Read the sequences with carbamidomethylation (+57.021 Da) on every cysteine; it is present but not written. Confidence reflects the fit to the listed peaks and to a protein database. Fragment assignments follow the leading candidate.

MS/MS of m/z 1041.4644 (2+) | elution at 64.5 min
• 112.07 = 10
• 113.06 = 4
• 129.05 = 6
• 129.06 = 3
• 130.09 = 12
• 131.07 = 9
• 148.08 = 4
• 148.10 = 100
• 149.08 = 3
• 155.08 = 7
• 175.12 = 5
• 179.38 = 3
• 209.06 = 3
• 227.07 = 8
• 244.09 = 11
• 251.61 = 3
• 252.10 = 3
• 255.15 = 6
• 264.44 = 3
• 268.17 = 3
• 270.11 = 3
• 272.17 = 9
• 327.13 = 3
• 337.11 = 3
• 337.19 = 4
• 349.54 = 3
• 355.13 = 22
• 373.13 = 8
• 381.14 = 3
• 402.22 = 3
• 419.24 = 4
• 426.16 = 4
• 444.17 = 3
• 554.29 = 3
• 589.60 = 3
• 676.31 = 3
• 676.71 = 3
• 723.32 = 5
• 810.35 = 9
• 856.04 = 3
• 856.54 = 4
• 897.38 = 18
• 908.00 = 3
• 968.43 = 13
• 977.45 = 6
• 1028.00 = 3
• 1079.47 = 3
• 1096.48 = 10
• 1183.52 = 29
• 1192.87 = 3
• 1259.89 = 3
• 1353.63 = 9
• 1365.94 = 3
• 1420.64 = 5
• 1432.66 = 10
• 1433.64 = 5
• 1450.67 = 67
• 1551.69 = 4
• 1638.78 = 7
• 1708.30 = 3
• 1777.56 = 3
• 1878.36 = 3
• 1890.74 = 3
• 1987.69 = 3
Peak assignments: y(1) = 175.12, y(2) = 272.17, y(3) = 419.24, y(6) = 723.32, y(7) = 810.35, y(8) = 897.38, y(9) = 968.43, y(10) = 1096.48, y(11) = 1183.52, y(13) = 1353.63, y(14) = 1450.67, y(16) = 1638.78, b(3) = 373.13, b(4) = 444.17, y(2)-NH3 = 255.15, y(3)-NH3 = 402.22, y(10)-NH3 = 1079.47, y(14)-H2O = 1432.66, y(14)-NH3 = 1433.64, b(2)-H2O = 227.07, b(3)-H2O = 355.13, b(4)-H2O = 426.16, int. PG = 155.08, int. DQ = 244.09, int. PGL = 268.17, int. PGLSQA = 554.29
Interpretation: EDQASTPGLSQASSGSCFPR - secure
Mods: only the fixed ones | Calculated monoisotopic mass: 2080.9120 Da | Error: +1.1 ppm | Share of listed intensity explained: 54% | Backbone bonds with an ion: 13 of 19 | Source protein: SURP and G-patch domain-containing protein 2 (Sugp2, Q8CH09) | Location: 916-935 | Protein's organism: Mus musculus | Observed mass: 2080.914 Da | Stretches of unproven order: E1-Q3, S5-T6, G8-L9, G15-C17

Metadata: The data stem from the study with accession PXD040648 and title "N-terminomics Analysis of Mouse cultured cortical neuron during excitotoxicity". Sample species: Mus musculus. Experimental condition: strain: C57BL/6; material: primary cortical neurons (embryonic, 7 days in vitro); medium: neurobasal medium with B27; extract: N-terminal peptide enrichment (TAILS); fraction: fraction 1. Enzyme: trypsin. Fragmentation by HCD; spectra measured on LTQ Orbitrap.